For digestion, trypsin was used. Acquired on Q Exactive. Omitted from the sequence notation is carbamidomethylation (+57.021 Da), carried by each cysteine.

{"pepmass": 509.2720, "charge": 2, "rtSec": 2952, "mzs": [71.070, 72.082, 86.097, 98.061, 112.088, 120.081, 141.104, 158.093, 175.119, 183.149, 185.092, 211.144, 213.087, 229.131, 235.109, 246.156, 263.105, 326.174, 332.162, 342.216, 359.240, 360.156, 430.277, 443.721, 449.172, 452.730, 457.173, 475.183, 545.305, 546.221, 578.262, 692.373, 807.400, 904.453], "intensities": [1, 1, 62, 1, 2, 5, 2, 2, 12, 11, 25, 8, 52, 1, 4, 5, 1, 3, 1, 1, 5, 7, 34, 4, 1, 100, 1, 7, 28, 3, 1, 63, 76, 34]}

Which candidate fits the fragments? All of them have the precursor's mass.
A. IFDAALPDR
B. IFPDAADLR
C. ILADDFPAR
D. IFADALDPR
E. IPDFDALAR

The answer is E. b and y ions that find a matching peak: 3 for A, 4 for B, 4 for C, 3 for D and 11 for E.

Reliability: 99%
Explained peaks: 86.097 (L/I immonium), 112.088 (R-NH3 immonium), 120.081 (F immonium), 158.093 (y_1-NH3), 175.119 (y_1), 183.149 (a_2), 185.092 (internal PD-CO), 211.144 (b_2), 213.087 (internal PD), 229.131 (y_2-NH3), 235.109 (internal DF-CO), 246.156 (y_2), 263.105 (internal DF), 326.174 (b_3), 342.216 (y_3-NH3), 359.240 (y_3), 360.156 (internal PDF), 430.277 (y_4), 443.721 (y_8-H2O^2), 452.730 (y_8^2), 475.183 (internal PDFD), 545.305 (y_5), 546.221 (internal PDFDA), 692.373 (y_6), 807.400 (y_7), 904.453 (y_8)